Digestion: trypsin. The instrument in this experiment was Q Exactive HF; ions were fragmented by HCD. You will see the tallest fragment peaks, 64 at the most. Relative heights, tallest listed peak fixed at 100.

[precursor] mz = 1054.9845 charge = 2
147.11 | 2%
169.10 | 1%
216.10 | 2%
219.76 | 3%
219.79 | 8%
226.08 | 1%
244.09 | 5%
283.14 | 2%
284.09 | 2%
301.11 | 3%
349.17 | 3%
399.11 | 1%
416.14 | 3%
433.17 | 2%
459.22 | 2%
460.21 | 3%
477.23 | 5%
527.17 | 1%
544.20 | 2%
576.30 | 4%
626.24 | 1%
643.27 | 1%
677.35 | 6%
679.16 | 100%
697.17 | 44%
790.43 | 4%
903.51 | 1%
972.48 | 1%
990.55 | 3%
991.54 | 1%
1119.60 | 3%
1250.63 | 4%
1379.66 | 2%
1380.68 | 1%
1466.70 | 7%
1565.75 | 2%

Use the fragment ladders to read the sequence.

Precursor m/z = 1054.9845, charge = 2+, neutral mass = 2107.954 Da.

Start at 19.018 (water plus a proton) and follow the y series from the C-terminus:
y1 147.11: +128.09 = K
y3 349.17: +202.06 = perhaps A + M, or D + S (order unknown)
y4 477.23: +128.06 = Q
y5 576.30: +99.07 = V
y6 677.35: +101.05 = T
y7 790.43: +113.08 = L/I
y8 903.51: +113.08 = L/I
y9 990.55: +87.04 = S
y10 1119.60: +129.05 = E
y11 1250.63: +131.03 = M
y12 1379.66: +129.03 = E
y13 1466.70: +87.04 = S
Beyond the last y ion, up to the whole peptide (MH+): 642.26 = residues not identified by this step

Reading the b ions from the N-terminus, with a proton (1.007) as the start:
b2 244.09: +243.08 = perhaps D + Q, or E + N, or G + W (order unknown)
b3 301.11: +57.02 = G
b4 416.14: +115.03 = D
b5 544.20: +128.06 = Q
b6 643.27: +99.07 = V

That gives <gap 243.08>GDQVSEMESLLTVQ<gap 202.06>K; these steps do not settle the rest. Leu and Ile weigh the same, so both are written L.

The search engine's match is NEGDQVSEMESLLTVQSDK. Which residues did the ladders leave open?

The gap of 243.08 is NE, calculated 243.086.
The gap of 202.06 is SD, calculated 202.059.
Its calculated mass is 2107.958 Da, and the precursor gives 2107.954.

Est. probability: 99%
Peak annotations: y1 = 147.11; a2 = 216.10; b2-18 = 226.08; b2 = 244.09; b3-17 = 284.09; b3 = 301.11; y3 = 349.17; b4-17 = 399.11; b4 = 416.14; y4-18 = 459.22; y4-17 = 460.21; y4 = 477.23; b5-17 = 527.17; b5 = 544.20; y5 = 576.30; b6-17 = 626.24; b6 = 643.27; y6 = 677.35; y7 = 790.43; y8 = 903.51; y9 = 990.55; y10 = 1119.60; y11 = 1250.63; y12 = 1379.66; y13 = 1466.70; y14 = 1565.75